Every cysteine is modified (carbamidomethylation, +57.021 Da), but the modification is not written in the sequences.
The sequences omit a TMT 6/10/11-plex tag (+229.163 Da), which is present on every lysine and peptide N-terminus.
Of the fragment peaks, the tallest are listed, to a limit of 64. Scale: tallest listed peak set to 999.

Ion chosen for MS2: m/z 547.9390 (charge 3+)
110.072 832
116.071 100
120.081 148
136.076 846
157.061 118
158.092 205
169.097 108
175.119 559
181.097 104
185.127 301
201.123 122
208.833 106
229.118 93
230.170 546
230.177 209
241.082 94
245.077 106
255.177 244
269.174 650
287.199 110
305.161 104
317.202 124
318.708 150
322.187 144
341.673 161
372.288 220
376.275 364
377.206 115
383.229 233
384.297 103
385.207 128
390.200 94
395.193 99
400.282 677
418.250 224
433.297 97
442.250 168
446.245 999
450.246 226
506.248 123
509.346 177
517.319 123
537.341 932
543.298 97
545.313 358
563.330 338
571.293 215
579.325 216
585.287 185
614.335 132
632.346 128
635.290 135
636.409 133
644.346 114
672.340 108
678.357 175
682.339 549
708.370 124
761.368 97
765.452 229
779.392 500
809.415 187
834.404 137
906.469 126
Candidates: {"M[Oxidation]EETPTEYLQR": "98%"}
Molecular formula: C67[13C]4H113N16[15N]O25S
Share of listed intensity explained: 23%
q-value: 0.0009
Source protein: ATP-binding cassette sub-family F member 1 (ABCF1, Q8NE71)
Location: 703-713
Taxon: Homo sapiens
Neutral mass: 1640.795 Da
Residues whose order the peaks leave open: Y8-Q10
What each peak is: imm(Y) (136.076); y1 (175.119); whole tag (230.170); y4 (579.325); b3-CH4SO (571.293); y1-NH3 (158.092); y6 (809.415); b2-CH4SO (442.250); b3 (635.290); y7 (906.469); y5 (708.370); b2 (506.248); b1 (377.206); b4-CH4SO (672.340)

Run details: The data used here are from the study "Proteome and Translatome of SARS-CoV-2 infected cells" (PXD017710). Sample: Homo sapiens. The sample: run type: fraction series; material: cells; fraction: 2. Enzymatic digestion was performed using trypsin. These are HCD spectra acquired on Q Exactive HF.